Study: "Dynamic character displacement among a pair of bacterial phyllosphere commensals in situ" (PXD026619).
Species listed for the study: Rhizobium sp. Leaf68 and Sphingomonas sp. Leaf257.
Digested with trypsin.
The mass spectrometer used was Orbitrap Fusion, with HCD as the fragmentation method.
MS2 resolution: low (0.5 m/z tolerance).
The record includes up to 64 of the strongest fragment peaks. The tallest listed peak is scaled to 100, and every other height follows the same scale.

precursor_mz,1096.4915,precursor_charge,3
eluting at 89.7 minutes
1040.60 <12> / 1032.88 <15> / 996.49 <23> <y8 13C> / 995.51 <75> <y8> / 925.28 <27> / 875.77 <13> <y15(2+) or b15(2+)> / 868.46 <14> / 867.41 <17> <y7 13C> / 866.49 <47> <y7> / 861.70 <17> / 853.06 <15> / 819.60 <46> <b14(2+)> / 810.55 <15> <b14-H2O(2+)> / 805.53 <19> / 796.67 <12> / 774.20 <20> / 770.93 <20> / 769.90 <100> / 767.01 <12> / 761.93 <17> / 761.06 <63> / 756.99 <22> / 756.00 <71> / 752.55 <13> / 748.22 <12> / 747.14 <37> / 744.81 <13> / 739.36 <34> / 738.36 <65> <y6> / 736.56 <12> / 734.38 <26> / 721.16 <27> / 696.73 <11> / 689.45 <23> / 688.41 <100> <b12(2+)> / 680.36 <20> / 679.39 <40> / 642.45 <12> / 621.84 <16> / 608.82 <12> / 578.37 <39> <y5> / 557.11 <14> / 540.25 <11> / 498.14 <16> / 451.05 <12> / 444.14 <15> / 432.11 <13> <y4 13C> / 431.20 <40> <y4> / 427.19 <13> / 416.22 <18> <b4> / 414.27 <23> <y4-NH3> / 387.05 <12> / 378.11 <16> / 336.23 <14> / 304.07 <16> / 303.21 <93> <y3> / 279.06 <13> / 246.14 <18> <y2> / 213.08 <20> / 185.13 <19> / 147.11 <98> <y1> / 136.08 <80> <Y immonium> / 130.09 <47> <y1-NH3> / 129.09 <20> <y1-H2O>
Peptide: ATNEVSHWDGYDYVLVNDDVEQC[Carbamidomethyl]FQGVK
Assignment confidence: 99%
Modified residues: carbamidomethylation on C23; Formula: C144H207N37O50S; Calculated monoisotopic mass: 3286.4513 Da; Precursor mass error: +0.4 ppm; Bonds covered: 11 of 27; Protein match: Guanylate kinase (gmk, A0A7Y7QSW9); Residues: 166-193; Neutral mass: 3286.453 Da